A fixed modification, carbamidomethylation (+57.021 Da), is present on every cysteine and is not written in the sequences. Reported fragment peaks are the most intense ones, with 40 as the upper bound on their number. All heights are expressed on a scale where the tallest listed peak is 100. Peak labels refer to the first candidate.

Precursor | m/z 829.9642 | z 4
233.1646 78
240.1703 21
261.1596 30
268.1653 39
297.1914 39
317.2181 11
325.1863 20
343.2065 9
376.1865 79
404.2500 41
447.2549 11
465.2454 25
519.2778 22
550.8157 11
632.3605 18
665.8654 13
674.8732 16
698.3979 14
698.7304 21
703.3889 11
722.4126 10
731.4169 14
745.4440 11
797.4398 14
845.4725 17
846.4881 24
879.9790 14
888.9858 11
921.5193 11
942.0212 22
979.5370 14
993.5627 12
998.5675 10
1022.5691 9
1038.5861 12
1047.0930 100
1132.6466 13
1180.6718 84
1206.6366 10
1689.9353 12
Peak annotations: 317.22 = y3, 404.25 = y4, 519.28 = y5, 632.36 = y6, 745.44 = y7, 846.49 = y8, 993.56 = y9, 942.02 = y17^2, 998.57 = y18^2, 1047.09 = y19^2, 698.40 = y19^3, 1180.67 = y22^2, 261.16 = b2, 376.19 = b3, 233.16 = a2, 268.17 = internal-PGL, 325.19 = internal-GPGL, 698.73 = y19^3 M+1
Candidate sequences:
1) FIDVGTGPGLPGIPLSIVRPEAHFTLLDSLGK (0.90)
Molecular formula: C154H246N38O43
Theoretical neutral mass: 3315.8231 Da
Mass error: +1.4 ppm
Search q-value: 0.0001
Source protein: Ribosomal RNA small subunit methyltransferase G (rsmG, P0A6U7)
Residues: 69-100
Organism: Escherichia coli
Precursor neutral mass: 3315.828 Da

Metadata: Organism(s): Escherichia coli. Proteins were digested with trypsin. Instrument and fragmentation method: Q Exactive, HCD.